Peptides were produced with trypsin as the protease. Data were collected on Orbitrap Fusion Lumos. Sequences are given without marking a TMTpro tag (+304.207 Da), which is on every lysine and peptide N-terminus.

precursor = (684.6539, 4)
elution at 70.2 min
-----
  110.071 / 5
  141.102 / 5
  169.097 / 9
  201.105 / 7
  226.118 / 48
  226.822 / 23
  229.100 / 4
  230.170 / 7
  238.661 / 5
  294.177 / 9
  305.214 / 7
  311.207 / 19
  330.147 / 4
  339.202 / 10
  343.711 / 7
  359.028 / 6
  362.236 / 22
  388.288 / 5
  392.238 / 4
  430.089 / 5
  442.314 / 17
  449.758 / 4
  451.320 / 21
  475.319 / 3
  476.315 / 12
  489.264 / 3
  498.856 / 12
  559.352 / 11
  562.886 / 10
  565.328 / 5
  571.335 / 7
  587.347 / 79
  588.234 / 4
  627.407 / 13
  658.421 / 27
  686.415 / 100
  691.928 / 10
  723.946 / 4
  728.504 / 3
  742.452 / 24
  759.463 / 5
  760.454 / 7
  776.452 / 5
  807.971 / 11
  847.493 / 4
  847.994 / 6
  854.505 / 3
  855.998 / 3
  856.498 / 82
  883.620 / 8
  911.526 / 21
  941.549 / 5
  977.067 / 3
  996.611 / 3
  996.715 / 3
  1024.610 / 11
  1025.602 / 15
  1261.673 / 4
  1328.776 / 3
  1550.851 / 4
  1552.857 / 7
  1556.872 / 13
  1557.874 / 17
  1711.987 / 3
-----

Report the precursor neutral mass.
In daltons, 2734.586, from (m/z − 1.00728) × 4.

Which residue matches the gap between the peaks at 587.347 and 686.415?
Spacing 99.068 -> valine (V), residue mass 99.068.

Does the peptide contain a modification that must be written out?
Modifications to report: none.

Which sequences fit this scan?
GPQVPAGLPMTEEQLKK (confidence 99%)

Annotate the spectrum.
ion	m/z
internal-PA-CO	141.10
internal-PA	169.10
internal-PM-CO	201.11
internal-PQ	226.12
internal-PM	229.10
cleaved tag	305.21
internal-PMT	330.15
internal-PAGL	339.20
b1	362.24
y2 2+	442.31
y1	451.32
y3 2+	498.86
a3	559.35
y4 2+	562.89
y9 3+	571.34
b3	587.35
internal-PMTEE	588.23
y5 2+	627.41
a4	658.42
b4	686.42
y6 2+	691.93
y7 2+	742.45
y8 2+	807.97
y9-H2O 2+	847.49
y9-H2O 2+ isotope	847.99
b6	854.51
y9 2+	856.50
y2	883.62
b7	911.53
y11 2+	941.55
y12 2+	977.07
a8	996.61
y3	996.72
b8	1024.61
y13 2+	1025.60
y9	1711.99

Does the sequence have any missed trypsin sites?
1 missed: after K16.

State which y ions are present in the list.
y1, y2, y3, y4, y5, y6, y7, y8, y9, y11, y12 and y13.

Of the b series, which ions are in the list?
b1, b3, b4, b6, b7 and b8.

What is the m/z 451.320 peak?
Assignment for m/z 451.320: y1, i.e. the last residue (K), charge 1+.